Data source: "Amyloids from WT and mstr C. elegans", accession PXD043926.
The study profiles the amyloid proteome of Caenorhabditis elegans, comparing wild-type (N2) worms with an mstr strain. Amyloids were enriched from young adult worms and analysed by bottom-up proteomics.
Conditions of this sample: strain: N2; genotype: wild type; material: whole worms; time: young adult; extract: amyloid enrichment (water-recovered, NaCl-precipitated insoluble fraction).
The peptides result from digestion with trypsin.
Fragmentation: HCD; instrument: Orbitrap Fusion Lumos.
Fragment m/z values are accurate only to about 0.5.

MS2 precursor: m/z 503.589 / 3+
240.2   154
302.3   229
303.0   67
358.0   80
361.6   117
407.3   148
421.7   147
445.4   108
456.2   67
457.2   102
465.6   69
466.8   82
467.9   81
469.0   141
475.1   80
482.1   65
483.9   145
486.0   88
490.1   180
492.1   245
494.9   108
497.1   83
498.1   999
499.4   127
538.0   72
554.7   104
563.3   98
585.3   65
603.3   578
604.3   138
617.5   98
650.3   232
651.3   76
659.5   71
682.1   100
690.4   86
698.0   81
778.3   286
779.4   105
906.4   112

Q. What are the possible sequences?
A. NSRYEQKPVMEK (prob. 0.99)

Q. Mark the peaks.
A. y5 (603.3), b6 (778.3), b5 (650.3), y5 2+ (302.3), y3 (407.3), y5 isotope (604.3), b7 (906.4), y8 2+ (494.9), b6 isotope (779.4), b11 2+ (682.1), b10 2+ (617.5), y8-H2O 2+ (486.0), y11 2+ (698.0), b5 isotope (651.3), y11 3+ (465.6), b7 3+ (303.0), y5-H2O (585.3)